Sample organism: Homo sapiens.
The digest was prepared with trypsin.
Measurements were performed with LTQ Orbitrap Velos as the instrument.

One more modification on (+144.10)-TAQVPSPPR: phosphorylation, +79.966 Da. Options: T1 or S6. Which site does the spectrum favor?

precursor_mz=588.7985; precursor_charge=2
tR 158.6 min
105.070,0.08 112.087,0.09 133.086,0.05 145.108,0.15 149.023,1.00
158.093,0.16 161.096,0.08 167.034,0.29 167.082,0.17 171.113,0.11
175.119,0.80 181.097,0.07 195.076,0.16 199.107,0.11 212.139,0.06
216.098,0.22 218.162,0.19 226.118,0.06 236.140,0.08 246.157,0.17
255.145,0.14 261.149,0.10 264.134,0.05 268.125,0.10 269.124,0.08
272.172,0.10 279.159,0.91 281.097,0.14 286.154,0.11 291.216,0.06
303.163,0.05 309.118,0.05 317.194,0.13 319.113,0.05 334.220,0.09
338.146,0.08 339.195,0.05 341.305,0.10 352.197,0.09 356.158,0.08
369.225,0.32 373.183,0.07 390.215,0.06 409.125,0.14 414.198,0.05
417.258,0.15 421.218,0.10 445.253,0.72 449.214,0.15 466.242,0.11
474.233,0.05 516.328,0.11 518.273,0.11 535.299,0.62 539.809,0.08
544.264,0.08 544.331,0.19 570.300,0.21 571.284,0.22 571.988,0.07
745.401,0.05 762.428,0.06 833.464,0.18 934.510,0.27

The site of modification is S6; the peptide is (+144.10)-TAQVPS(+79.97)PPR. When tested against b1 at 246.157, b2 at 317.194 and b3 at 445.253, the placement at S6 holds and the placement at T1 does not.

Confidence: firm
Matched peaks: {"112.087": "R-NH3 immonium", "145.108": "whole tag", "158.093": "y1-NH3", "175.119": "y1", "218.162": "a1", "246.157": "b1", "255.145": "y2-NH3", "272.172": "y2", "317.194": "b2", "352.197": "y3-NH3", "369.225": "y3", "417.258": "a3", "445.253": "b3", "535.299": "y5-H3PO4", "539.809": "precursor-H3PO4²⁺", "762.428": "y7-H3PO4", "833.464": "y8-H3PO4"}